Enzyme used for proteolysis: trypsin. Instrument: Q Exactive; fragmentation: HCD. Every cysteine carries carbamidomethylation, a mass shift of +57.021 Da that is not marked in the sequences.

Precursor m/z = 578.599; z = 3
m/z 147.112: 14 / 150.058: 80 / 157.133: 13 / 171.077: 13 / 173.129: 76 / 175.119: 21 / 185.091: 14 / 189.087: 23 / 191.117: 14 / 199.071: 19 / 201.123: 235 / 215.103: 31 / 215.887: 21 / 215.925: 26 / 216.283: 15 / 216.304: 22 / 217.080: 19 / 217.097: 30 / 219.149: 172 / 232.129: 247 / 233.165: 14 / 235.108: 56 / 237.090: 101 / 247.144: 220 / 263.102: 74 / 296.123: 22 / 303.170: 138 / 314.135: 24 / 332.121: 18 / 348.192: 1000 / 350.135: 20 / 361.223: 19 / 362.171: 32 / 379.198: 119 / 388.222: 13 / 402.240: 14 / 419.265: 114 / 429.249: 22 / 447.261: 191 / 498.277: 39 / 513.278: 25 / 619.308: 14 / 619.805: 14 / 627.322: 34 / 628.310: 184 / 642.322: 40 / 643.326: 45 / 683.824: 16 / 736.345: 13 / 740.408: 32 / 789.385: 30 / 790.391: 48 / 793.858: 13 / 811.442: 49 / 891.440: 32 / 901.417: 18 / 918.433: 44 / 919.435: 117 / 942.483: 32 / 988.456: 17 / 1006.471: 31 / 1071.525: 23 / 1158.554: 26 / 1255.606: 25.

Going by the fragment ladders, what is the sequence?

With a charge of 3+, the precursor at m/z 578.599 amounts to 1732.775 Da as a neutral molecule.

y series, read from the C-terminus, starting from water plus a proton (19.018):
y1 175.119: +156.101 = R
y3 361.223: +186.104 = a gap consistent with S + V
y4 498.277: +137.054 = H
y5 627.322: +129.045 = E
y6 740.408: +113.086 = L/I
y7 811.442: +71.034 = A
y8 942.483: +131.041 = M
y9 1071.525: +129.042 = E
y10 1158.554: +87.029 = S
y11 1255.606: +97.052 = P
Going from the last y ion to the whole peptide (MH+): 478.18 = residues left unassigned

The b series is read from the N-terminus and starts from a proton (1.007):
b2 263.102: +262.095 = a gap consistent with D + F, or M + M
b3 350.135: +87.033 = S

Between the cleavages of b 350.135 and y 1255.606, by the precursor mass: 129.05 = E

Partial sequence: [gap 262.095]SEPSEMALEH[gap 186.104]R. L is written for L/I.

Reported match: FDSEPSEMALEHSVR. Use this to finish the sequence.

262.095 = FD (calculated 262.095)
186.104 = SV (calculated 186.100)
Whole peptide: calculated 1732.773 Da, measured 1732.775.

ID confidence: very high
Ion assignments:
mz,ion
175.119,y1
361.223,y3
498.277,y4
627.322,y5
740.408,y6
811.442,y7
942.483,y8
1071.525,y9
1158.554,y10
1255.606,y11
628.310,y11^2
736.345,y13^2
793.858,y14^2
263.102,b2
350.135,b3
619.308,y11-H2O^2
683.824,y12-H2O^2
332.121,b3-H2O
235.108,a2
619.805,y11-H2O^2+i